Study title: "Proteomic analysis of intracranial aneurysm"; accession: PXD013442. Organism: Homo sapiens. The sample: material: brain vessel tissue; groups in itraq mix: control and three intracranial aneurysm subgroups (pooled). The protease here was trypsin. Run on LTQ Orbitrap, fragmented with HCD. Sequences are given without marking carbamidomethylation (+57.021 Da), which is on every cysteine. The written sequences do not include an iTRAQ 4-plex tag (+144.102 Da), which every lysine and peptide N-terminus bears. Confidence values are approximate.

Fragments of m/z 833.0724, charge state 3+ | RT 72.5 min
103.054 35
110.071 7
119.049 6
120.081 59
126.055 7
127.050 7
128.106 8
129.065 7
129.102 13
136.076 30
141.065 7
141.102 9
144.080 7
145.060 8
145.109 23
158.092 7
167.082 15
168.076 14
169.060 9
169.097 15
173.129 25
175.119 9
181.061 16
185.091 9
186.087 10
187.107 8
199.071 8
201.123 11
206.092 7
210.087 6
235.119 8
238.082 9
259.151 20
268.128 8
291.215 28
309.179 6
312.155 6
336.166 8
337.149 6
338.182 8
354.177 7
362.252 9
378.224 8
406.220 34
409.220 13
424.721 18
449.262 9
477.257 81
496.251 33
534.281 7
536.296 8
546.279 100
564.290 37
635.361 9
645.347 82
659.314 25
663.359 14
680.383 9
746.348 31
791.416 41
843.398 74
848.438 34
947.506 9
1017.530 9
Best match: NFASVQGVSLESGSFPSYSAYR
Probability correct: 0.99
Alternatives: none
PTMs: only the fixed ones
Elemental formula: C109[13C]3H165N28[15N]O36
Calculated monoisotopic mass: 2496.2043 Da
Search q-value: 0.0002
Source protein: Collagen alpha-1(XII) chain (COL12A1, Q99715)
Position in protein: 2533-2554
Species: Homo sapiens
Precursor neutral mass: 2496.195 Da
What each peak is:
mz,ion
546.279,b4-H2O
645.347,b5-H2O
477.257,b3
843.398,y7
120.081,Imm-F
791.416,b6
564.290,b4
848.438,b7
406.220,b2
496.251,y4
746.348,y6
136.076,Imm-Y
659.314,y5
173.129,internal SL-CO
145.109,whole tag
259.151,b1
169.097,internal SV-H2O
167.082,internal PS-H2O
663.359,b5
409.220,y3
201.123,internal SL
186.087,internal QG
185.091,internal PS
947.506,b8
449.262,a3
635.361,a5
175.119,y1
378.224,a2
338.182,y2
536.296,a4
145.060,internal SG
187.107,internal SV
158.092,y1-NH3
127.050,internal SG-H2O